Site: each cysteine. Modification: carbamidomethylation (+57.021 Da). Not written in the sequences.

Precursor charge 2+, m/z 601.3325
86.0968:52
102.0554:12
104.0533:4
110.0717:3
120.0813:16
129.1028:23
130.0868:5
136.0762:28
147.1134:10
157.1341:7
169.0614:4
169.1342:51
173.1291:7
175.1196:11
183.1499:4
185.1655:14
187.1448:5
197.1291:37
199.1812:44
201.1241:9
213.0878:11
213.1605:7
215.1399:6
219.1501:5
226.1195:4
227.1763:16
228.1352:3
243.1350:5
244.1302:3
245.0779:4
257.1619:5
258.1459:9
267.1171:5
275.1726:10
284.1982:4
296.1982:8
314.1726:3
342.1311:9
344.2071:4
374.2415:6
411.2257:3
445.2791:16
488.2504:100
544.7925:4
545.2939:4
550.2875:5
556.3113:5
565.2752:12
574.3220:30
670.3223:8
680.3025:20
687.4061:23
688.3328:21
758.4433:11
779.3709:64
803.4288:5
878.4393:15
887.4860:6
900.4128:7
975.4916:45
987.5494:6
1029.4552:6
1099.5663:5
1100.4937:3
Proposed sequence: ILPVVDNFER 99%
PTMs: none
Molecular formula: C55H88N14O16
Theoretical neutral mass: 1200.6503 Da
Precursor mass error: +0.1 ppm
Explained intensity: 58%
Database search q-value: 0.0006
Observed mass: 1200.650 Da
Stretches of unproven order: N7-E9
Assigned peaks:
m/z 175.1196: y1
m/z 565.2752: y4
m/z 680.3025: y5
m/z 779.3709: y6
m/z 878.4393: y7
m/z 975.4916: y8
m/z 488.2504: y8 2+
m/z 544.7925: y9 2+
m/z 227.1763: b2
m/z 199.1812: a2
m/z 169.1342: int(PV-CO)
m/z 197.1291: int(PV)
m/z 296.1982: int(PVV)
m/z 314.1726: int(VVD)
m/z 411.2257: int(PVVD)
m/z 86.0968: immonium L/I
m/z 102.0554: immonium E
m/z 120.0813: immonium F
m/z 545.2939: y9 2+ 13C

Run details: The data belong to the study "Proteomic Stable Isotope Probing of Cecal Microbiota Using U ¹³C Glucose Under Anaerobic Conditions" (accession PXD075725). Experimental condition: organism: mouse cecal microbiota; treatment: 100% U-13C glucose labelling; medium: deoxygenated M9 medium with 0.3 g/L sodium thioglycolate; setting: anaerobic incubation. The peptides result from digestion with trypsin. Note that the data were acquired on Orbitrap Fusion Lumos with HCD fragmentation.